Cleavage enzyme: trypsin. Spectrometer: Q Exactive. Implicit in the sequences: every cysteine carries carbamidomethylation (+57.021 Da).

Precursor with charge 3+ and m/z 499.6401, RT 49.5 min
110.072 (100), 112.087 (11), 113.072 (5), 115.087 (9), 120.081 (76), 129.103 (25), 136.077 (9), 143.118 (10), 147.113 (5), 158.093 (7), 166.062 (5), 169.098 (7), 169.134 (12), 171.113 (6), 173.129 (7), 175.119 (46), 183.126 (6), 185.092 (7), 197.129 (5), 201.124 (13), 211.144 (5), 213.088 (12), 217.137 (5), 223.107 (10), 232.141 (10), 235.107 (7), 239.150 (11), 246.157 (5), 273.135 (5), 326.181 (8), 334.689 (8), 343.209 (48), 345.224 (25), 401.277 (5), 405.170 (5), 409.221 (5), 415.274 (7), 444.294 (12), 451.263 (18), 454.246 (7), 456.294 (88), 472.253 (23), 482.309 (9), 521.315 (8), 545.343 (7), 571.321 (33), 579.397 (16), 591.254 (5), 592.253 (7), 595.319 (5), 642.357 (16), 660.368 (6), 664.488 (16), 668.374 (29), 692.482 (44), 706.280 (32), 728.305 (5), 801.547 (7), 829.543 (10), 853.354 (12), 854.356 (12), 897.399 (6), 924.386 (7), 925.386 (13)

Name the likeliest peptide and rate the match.
1) VRPILIHPDPALR (99%)

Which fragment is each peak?
110.072  H immonium
456.294  y4
175.119  y1
692.482  b6
571.321  y5
668.374  y6
664.488  a6
579.397  b5
213.088  PD internal
112.087  R-NH3 immonium
239.150  b2-NH3
829.543  b7
334.689  y6++
326.181  y6-NH3++
521.315  b9++
415.274  b7++
158.093  y1-NH3
801.547  a7
169.098  PA internal
185.092  PD-CO internal
211.144  PI internal
Probably co-isolated: GRDFDDFAVEPAR, charge 3, m/z 498.90; its peaks: y2 246.157, y3 343.209, y4 472.253, b5 591.254, y6 642.357, b6 706.280, b7 853.354, b8 924.386